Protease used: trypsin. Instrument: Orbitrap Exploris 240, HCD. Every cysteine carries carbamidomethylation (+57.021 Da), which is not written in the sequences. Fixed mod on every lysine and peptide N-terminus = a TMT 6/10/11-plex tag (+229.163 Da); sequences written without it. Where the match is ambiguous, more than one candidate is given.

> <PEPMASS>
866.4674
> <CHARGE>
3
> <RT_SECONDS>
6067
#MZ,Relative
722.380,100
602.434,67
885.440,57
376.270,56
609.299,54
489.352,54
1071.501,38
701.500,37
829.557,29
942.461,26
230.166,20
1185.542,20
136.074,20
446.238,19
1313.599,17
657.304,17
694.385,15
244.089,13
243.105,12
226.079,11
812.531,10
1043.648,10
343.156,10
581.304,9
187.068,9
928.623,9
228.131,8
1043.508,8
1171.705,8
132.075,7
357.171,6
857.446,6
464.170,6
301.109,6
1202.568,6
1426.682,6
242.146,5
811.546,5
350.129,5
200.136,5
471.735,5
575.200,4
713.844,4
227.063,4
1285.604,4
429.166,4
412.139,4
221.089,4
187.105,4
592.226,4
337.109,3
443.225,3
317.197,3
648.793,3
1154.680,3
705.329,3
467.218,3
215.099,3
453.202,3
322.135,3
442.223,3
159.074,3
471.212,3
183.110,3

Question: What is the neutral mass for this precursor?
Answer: In daltons, 2596.380, from (m/z − 1.00728) × 3.

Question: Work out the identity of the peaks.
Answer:
376.270  y1 +K
489.352  y2 +L
602.434  y3 +L
701.500  y4 +V
829.557  y5 +Q
928.623  y6 +V
1043.648  y7 +D
1171.705  y8 +Q
317.197  b1 +S
446.238  b2 +E
609.299  b3 +Y
722.380  b4 +I
885.440  b5 +Y
942.461  b6 +G
1071.501  b7 +E
1185.542  b8 +N
1313.599  b9 +Q
1426.682  b10 +L
812.531  y5-NH3
1154.680  y8-NH3
581.304  a3
694.385  a4
857.446  a5
1043.508  a7
1285.604  a9
159.074  internal GE-CO
187.068  internal GE
187.105  internal DV-CO
200.136  internal VQ-CO
215.099  internal DV
221.089  internal YG
226.079  internal EN-H2O
228.131  internal VQ
242.146  internal QL
243.105  internal NQ
244.089  internal EN
301.109  internal GEN
343.156  internal QDV
350.129  internal YGE
357.171  internal LQD
429.166  internal GENQ
442.223  internal DVQV
464.170  internal YGEN
471.212  internal QDVQ
136.074  Imm-Y
230.166  tag ion

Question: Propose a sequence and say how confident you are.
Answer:
  SEYIYGENQLQDVQVLLK (confidence 99%)

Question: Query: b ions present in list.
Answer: b1, b2, b3, b4, b5, b6, b7, b8, b9 and b10.

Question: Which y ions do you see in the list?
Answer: y1, y2, y3, y4, y5, y6, y7 and y8.